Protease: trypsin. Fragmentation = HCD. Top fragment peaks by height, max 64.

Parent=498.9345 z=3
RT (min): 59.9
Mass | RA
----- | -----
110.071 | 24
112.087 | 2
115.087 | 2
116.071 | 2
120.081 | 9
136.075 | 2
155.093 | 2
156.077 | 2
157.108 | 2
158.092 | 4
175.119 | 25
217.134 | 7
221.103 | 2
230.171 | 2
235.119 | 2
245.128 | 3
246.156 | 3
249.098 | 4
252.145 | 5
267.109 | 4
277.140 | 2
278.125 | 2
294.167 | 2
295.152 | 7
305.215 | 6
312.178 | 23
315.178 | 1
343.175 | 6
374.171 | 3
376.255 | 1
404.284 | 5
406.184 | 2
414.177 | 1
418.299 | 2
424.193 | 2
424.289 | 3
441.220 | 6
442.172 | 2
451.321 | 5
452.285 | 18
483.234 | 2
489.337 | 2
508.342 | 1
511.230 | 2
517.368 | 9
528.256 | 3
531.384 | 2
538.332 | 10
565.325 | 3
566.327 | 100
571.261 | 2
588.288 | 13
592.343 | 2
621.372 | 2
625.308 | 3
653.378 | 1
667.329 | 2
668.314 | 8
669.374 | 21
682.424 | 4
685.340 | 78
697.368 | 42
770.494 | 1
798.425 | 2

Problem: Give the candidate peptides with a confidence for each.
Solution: [+304.2071]-FNMIPFEHR, secure

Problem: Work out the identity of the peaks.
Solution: 175.119: y1, 312.178: y2, 441.220: y3, 588.288: y4, 685.340: y5, 343.175: y5^2+, 798.425: y6, 452.285: b1, 566.327: b2, 697.368: b3, 157.108: y1-H2O, 158.092: y1-NH3, 294.167: y2-H2O, 295.152: y2-NH3, 424.193: y3-NH3, 571.261: y4-NH3, 667.329: y5-H2O, 668.314: y5-NH3, 424.289: a1, 538.332: a2, 669.374: a3, 217.134: internal PF-CO, 245.128: internal PF, 249.098: internal EH-H2O, 267.109: internal EH, 374.171: internal PFE, 414.177: internal FEH, 511.230: internal PFEH, 110.071: imm(H), 112.087: imm(R-NH3), 120.081: imm(F), 305.215: whole tag

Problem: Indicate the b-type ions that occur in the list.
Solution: b1, b2 and b3.

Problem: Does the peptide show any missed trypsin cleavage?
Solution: Zero missed sites.